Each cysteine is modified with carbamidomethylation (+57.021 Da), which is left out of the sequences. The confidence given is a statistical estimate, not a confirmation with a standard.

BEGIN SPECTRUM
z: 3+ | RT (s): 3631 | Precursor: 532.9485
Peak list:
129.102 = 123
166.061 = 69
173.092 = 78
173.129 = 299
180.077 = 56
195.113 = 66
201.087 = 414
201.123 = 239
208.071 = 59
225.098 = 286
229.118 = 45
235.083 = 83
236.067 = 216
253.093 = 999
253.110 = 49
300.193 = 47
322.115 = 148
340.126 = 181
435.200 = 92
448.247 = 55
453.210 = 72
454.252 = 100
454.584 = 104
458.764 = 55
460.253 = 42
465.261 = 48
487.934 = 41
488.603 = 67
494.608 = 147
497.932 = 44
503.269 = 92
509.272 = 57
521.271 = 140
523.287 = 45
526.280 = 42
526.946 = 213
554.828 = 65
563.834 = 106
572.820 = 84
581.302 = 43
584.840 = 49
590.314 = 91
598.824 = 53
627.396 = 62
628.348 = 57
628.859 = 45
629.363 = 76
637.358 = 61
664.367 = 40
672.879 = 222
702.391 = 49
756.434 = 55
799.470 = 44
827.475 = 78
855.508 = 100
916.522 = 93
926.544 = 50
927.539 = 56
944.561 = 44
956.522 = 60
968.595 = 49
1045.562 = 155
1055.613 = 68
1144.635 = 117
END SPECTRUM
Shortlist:
1. DHSIVETLRQKAEA (99%)
Modifications: none | Chemical formula: C67H113N21O24 | Calculated monoisotopic mass: 1595.8267 Da | Explained intensity: 63% | Cleavages seen: 9 of 13 | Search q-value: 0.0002 | Observed mass: 1595.824 Da | Residues whose order the peaks leave open: T7-L8, K11-A14
Annotation:
- internal SI-CO, 173.13
- y2-H2O, 201.09
- internal SI, 201.12
- a2, 225.10
- internal VE, 229.12
- b2-H2O, 235.08
- b2, 253.09
- internal SIV, 300.19
- b3-H2O, 322.12
- b3, 340.13
- b4-H2O, 435.20
- b4, 453.21
- y8++, 458.76
- y13+++, 494.61
- y9++, 523.29
- b9++, 526.28
- p-H2O+++, 526.95
- y10++, 572.82
- b10-H2O++, 581.30
- b10++, 590.31
- y11++, 629.36
- y12-NH3++, 664.37
- y12++, 672.88
- y6, 702.39
- y8, 916.52
- y9, 1045.56
- y10, 1144.64

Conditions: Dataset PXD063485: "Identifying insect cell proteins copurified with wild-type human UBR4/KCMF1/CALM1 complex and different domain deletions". Material from Trichoplusia ni was analysed. Recorded for this sample: strain: High Five cells; material: purified recombinant human UBR4/KCMF1/CALM1 complex with copurified insect proteins; extract: HisTrap affinity and size-exclusion purification. Enzymatic digestion was performed using Asp-N. Instrument: Orbitrap Exploris 480 (fragmentation by HCD).